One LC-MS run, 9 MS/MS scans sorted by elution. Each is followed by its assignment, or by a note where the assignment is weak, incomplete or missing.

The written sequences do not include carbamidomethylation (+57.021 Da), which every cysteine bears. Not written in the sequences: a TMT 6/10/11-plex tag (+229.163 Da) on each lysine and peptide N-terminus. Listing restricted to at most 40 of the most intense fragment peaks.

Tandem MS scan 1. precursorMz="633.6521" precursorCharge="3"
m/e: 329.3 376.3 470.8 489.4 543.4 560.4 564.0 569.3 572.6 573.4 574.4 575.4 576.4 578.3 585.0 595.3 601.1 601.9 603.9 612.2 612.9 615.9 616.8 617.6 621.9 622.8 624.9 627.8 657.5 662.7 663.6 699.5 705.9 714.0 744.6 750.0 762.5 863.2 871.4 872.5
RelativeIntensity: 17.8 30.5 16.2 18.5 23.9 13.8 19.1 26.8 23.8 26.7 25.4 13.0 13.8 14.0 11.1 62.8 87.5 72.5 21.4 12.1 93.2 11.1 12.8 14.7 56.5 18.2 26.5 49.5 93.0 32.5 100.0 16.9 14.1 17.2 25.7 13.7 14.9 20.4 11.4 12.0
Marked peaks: [(376.3, "y1"), (489.4, "y2"), (560.4, "y3"), (657.5, "y4"), (329.3, "y4^2+"), (744.6, "y5"), (872.5, "y6"), (569.3, "b3"), (470.8, "b6^2+"), (578.3, "b8^2+"), (621.9, "b9^2+"), (705.9, "b11^2+"), (762.5, "b12^2+"), (543.4, "y3-NH3"), (612.9, "b9-H2O^2+"), (627.8, "parent-H2O^3+")]
Possible sequences:
1. SDHGAY[+79.9663]SQSPAIK - 0.65
2. SDHGAYS[+79.9663]QSPAIK - 0.25
Localization is not certain.

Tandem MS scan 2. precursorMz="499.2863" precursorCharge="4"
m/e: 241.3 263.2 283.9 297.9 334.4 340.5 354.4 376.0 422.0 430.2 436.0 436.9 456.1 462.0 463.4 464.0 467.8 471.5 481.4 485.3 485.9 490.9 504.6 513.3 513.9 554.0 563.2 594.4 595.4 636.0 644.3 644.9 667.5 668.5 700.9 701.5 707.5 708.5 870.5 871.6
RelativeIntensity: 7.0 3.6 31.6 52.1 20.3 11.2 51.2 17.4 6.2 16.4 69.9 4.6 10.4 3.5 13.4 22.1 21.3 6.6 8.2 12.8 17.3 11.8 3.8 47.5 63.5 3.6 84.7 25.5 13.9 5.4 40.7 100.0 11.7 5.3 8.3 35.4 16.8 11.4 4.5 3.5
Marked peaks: [(667.5, "y4"), (334.4, "y4^2+"), (456.1, "y7^2+"), (563.2, "y9^2+"), (376.0, "y9^3+"), (644.3, "y10^2+"), (430.2, "y10^3+"), (700.9, "y11^2+"), (467.8, "y11^3+"), (481.4, "b2"), (241.3, "b2^2+"), (594.4, "b3"), (297.9, "b3^2+"), (707.5, "b4"), (354.4, "b4^2+"), (870.5, "b5"), (436.0, "b5^2+"), (485.3, "b6^2+"), (554.0, "y9-H2O^2+"), (463.4, "b2-H2O"), (513.3, "y2 or y8^2+"), (668.5, "y4 M+1")]
Possible sequences:
1. HNIIYVN[+0.9840]GSVPGHK - 0.70

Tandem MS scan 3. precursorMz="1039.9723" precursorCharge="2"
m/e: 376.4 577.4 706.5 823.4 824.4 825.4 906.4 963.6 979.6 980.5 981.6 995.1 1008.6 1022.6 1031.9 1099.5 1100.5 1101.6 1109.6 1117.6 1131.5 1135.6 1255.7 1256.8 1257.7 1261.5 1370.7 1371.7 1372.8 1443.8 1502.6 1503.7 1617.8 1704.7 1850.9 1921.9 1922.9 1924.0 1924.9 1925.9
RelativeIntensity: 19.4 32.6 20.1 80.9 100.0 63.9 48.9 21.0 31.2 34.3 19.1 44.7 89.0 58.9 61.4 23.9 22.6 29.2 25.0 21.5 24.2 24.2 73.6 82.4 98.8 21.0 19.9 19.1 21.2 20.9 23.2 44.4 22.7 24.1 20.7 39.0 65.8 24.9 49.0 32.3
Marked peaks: [(376.4, "y1"), (577.4, "y3"), (706.5, "y4"), (979.6, "y6"), (1255.7, "y8"), (1370.7, "y9"), (823.4, "b5"), (1099.5, "b7"), (1372.8, "b9"), (1371.7, "y9 M+1")]
Possible sequences:
1. SCCADFECLENSK at M+1 - 0.99
PTMs: only the fixed ones
Backbone bonds with an ion: 6 of 12
Order not fixed by the main ion series: S1-A4, F6-E7, C8-L9, N11-S12

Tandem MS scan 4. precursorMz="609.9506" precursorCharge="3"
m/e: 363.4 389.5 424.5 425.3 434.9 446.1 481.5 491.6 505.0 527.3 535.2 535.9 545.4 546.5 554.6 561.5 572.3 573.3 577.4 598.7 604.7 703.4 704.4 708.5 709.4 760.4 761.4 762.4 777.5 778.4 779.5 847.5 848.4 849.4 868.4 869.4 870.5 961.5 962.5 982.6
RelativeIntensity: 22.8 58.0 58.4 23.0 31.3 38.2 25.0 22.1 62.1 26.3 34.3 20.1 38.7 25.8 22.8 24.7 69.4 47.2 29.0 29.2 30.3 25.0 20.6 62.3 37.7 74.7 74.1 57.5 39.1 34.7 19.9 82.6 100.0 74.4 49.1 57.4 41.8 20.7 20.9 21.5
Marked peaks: no ion series assigned
Possible sequences: not identified

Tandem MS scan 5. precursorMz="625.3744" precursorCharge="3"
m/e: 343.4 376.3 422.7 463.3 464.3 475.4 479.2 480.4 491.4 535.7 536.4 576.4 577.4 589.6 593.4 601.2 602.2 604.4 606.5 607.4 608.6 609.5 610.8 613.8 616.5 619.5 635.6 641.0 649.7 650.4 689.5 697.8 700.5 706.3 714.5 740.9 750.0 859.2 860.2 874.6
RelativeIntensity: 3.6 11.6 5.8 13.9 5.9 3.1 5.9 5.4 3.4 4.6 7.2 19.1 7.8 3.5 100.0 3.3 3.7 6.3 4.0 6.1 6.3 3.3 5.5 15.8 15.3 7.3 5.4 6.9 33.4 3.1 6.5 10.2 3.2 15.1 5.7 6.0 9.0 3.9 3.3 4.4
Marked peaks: [(376.3, "y1"), (463.3, "y2"), (576.4, "y3"), (689.5, "y4"), (697.8, "y10^2+"), (343.4, "b1"), (714.5, "b4"), (649.7, "b9^2+"), (706.3, "b10^2+"), (464.3, "y2 M+1")]
Possible sequences:
1. LHPHELNNLLSK at M+1 - 0.75
2. LHPHELNN[+0.9840]LLSK - 0.20
Either deamidation, or the instrument picked a heavier isotope.

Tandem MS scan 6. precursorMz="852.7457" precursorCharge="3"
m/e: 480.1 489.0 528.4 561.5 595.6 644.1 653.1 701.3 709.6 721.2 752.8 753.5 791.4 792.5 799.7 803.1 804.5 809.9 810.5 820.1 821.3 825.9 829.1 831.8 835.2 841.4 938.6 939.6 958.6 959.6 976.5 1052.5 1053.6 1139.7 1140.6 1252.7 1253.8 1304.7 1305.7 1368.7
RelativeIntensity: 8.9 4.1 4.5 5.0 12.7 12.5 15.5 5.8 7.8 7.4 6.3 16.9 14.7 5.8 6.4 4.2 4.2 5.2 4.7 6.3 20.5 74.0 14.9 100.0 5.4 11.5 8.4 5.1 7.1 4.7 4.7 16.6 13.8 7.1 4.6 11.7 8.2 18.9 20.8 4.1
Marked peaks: [(791.4, "y6"), (938.6, "y7"), (1052.5, "y8"), (595.6, "y9^2+"), (1304.7, "y10"), (653.1, "y10^2+"), (709.6, "y11^2+"), (841.4, "y13^2+"), (528.4, "b3"), (804.5, "b5"), (976.5, "b7"), (1139.7, "b8"), (1252.7, "b9"), (752.8, "b11^2+"), (809.9, "b12^2+"), (644.1, "y10-H2O^2+"), (958.6, "b7-H2O"), (792.5, "y6 M+1"), (939.6, "y7 M+1"), (1053.6, "y8 M+1"), (1140.6, "b8 M+1"), (1253.8, "b9 M+1")]
Possible sequences:
1. NLAM[+15.9949]EATYIN[+0.9840]HNFSQQCLR - 0.60
2. NLAM[+15.9949]EATYINHN[+0.9840]FSQQCLR - 0.35
Localization is not certain.

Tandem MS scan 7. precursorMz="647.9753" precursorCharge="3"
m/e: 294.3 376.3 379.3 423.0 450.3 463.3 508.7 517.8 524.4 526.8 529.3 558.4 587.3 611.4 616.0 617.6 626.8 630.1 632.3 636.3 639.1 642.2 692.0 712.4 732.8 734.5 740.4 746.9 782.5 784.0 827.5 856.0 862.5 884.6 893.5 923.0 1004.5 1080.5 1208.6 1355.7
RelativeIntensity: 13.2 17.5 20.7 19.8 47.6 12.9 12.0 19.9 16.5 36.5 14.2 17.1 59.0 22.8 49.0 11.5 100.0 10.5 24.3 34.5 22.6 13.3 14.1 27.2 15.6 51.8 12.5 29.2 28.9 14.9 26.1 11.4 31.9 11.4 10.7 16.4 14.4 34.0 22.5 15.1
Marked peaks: [(379.3, "y3"), (450.3, "y4"), (587.3, "y5"), (294.3, "y5^2+"), (734.5, "y6"), (862.5, "y7"), (558.4, "y10^2+"), (616.0, "y11^2+"), (524.4, "b2"), (611.4, "b3"), (712.4, "b4"), (827.5, "b5"), (1080.5, "b8"), (1208.6, "b9"), (1355.7, "b10"), (746.9, "b11^2+"), (856.0, "b13^2+"), (884.6, "b14^2+"), (782.5, "b12^2+ or y14-H2O^2+"), (642.2, "parent-H2O^3+")]
Possible sequences:
1. MYSTDD[-18.0106]GVQFHAFGR - 0.85
PTMs: dehydration on D6
Mass error: -0.1 ppm
Backbone bonds with an ion: 11 of 14
Order not fixed by the main ion series: M1-Y2, D6-V8

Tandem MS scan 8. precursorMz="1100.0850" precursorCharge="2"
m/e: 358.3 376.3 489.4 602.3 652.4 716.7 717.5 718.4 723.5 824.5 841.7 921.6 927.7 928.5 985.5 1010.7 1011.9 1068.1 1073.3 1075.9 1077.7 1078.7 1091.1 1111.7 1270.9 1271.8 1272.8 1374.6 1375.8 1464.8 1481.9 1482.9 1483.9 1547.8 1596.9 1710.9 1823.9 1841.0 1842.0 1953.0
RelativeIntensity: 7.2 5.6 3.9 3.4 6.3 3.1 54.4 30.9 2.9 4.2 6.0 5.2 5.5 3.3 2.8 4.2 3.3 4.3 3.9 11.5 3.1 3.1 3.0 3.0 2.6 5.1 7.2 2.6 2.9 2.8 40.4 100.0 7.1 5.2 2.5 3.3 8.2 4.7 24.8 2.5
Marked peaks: [(376.3, "y1"), (489.4, "y2"), (652.4, "y3"), (723.5, "y4"), (824.5, "y5"), (1010.7, "y7"), (1111.7, "y8"), (1271.8, "y9"), (1481.9, "y11"), (1596.9, "y12"), (1841.0, "y14"), (358.3, "b1"), (602.3, "b3"), (717.5, "b4"), (927.7, "b6"), (1374.6, "b10"), (1464.8, "y11-NH3"), (1823.9, "y14-NH3"), (718.4, "b4 M+1"), (928.5, "b6 M+1")]
Possible sequences:
1. QPFDPICTGETAYLK at M+1 - 0.99
PTMs: only the fixed ones
Backbone bonds with an ion: 11 of 14
Order not fixed by the main ion series: P2-F3, P5-I6, G9-E10

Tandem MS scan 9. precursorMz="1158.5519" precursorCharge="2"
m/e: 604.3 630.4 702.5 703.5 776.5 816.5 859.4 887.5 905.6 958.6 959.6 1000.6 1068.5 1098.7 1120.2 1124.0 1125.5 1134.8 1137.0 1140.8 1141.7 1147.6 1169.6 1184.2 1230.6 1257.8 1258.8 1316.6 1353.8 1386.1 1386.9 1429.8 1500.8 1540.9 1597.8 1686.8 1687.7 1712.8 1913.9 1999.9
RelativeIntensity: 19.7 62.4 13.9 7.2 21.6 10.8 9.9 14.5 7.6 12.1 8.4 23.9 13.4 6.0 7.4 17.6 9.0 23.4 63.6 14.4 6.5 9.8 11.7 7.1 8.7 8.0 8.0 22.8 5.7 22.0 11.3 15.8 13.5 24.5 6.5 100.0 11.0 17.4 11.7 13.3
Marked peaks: [(604.3, "y5"), (776.5, "y7"), (905.6, "y8"), (1068.5, "y9"), (1169.6, "y10"), (1316.6, "y11"), (1429.8, "y12"), (1500.8, "y13"), (1686.8, "y14"), (1999.9, "y17"), (630.4, "b4"), (816.5, "b5"), (887.5, "b6"), (1000.6, "b7"), (1147.6, "b8"), (1540.9, "b11"), (1597.8, "b12"), (1712.8, "b13"), (1913.9, "b15"), (702.5, "y6-NH3"), (1230.6, "b9-H2O"), (703.5, "y6-NH3 M+1"), (1687.7, "y14 M+1")]
Possible sequences:
1. SPTDWALFTYEGN[+0.9840]SNDIR - 0.95
PTMs: deamidation on N13
Mass error: -0.7 ppm
Backbone bonds with an ion: 12 of 17
Order not fixed by the main ion series: P2-D4, S14-N15, D16-R18

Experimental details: The material is from Homo sapiens. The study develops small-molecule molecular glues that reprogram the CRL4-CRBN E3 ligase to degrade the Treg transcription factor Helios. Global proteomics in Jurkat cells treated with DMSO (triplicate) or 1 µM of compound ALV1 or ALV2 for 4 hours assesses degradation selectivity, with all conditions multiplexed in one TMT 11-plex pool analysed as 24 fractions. Peptides were produced with trypsin as the protease. Instrument = Orbitrap Fusion Lumos; fragmentation = CID. Fragment m/z values are accurate only to about 0.5.